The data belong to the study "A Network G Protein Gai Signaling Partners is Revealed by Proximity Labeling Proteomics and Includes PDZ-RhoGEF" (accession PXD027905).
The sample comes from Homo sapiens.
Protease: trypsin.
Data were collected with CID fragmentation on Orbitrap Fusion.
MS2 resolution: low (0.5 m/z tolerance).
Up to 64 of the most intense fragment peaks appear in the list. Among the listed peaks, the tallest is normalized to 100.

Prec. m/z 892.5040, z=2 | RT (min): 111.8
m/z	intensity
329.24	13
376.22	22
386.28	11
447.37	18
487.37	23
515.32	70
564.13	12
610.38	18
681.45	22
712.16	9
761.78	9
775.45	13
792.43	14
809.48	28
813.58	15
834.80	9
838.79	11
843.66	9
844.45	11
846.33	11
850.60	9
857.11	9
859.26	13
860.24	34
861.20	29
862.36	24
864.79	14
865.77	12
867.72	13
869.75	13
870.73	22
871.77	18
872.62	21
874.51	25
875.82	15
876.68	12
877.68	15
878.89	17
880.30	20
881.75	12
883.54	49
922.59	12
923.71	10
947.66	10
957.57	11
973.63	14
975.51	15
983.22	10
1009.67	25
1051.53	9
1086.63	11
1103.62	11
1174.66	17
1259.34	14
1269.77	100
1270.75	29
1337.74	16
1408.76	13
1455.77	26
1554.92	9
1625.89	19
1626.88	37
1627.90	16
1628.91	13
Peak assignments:
* 376.22 = y1
* 447.37 = y2
* 610.38 = y3
* 681.45 = y4
* 809.48 = y5
* 922.59 = y6
* 1009.67 = y7
* 1269.77 = y9
* 1455.77 = y11
* 329.24 = b1
* 386.28 = b2
* 515.32 = b3
* 775.45 = b5
* 975.51 = b7
* 1103.62 = b8
* 1174.66 = b9
* 1337.74 = b10
* 1408.76 = b11
* 792.43 = y5-17
* 844.45 = b6-18
* 957.57 = b7-18
* 1086.63 = b8-17
* 487.37 = a3
* 883.54 = p-18^2
* 1270.75 = y9+i
Likeliest peptide: [+229.1629]-VGEPYSIQAYAK[+229.1629] (99%)
Matched intensity: 50% | Backbone bonds with an ion: 10 of 11 | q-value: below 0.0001 | From protein: Interleukin-31 receptor subunit alpha (IL31RA, Q8NI17) | Location: 406-417 | Species: Homo sapiens | Precursor neutral mass: 1782.993 Da